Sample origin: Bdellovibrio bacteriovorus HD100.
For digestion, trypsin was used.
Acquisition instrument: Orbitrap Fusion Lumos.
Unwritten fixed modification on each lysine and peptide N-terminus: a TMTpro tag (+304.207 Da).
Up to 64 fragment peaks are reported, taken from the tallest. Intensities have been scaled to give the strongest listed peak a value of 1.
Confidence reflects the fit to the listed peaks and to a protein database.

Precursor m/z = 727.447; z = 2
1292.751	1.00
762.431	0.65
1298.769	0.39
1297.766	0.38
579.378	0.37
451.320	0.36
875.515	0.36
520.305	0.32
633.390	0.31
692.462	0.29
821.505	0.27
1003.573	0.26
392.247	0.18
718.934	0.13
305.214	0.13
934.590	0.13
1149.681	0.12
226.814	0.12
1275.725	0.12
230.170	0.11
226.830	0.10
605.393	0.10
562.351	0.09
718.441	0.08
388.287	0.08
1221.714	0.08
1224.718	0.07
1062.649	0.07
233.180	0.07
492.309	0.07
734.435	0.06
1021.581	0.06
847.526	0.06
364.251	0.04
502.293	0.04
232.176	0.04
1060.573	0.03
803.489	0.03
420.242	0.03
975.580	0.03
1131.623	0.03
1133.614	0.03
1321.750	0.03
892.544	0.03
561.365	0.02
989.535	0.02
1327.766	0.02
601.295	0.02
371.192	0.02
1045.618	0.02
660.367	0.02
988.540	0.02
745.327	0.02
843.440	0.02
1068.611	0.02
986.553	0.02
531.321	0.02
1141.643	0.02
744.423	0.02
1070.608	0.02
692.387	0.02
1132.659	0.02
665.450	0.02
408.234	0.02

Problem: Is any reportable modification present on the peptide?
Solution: None to report.

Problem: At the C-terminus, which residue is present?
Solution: Lysine (K)

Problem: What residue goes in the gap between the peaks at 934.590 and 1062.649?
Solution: The separation is 128.059, consistent with glutamine (Q) at residue mass 128.059.

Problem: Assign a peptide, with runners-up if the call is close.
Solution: SQIEIQK
Est. probability: 99%

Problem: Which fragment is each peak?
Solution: 451.32 [y1] | 579.38 [y2] | 692.46 [y3] | 821.51 [y4] | 934.59 [y5] | 1062.65 [y6] | 392.25 [b1] | 520.31 [b2] | 633.39 [b3] | 762.43 [b4] | 875.52 [b5] | 1003.57 [b6] | 561.37 [y2-H2O] | 562.35 [y2-NH3] | 803.49 [y4-H2O] | 1045.62 [y6-NH3] | 502.29 [b2-H2O] | 744.42 [b4-H2O] | 986.55 [b6-NH3] | 364.25 [a1] | 492.31 [a2] | 605.39 [a3] | 734.44 [a4] | 847.53 [a5] | 975.58 [a6] | 718.44 [prec-H2O++] | 718.93 [prec-NH3++] | 371.19 [internal QIE] | 305.21 [intact tag]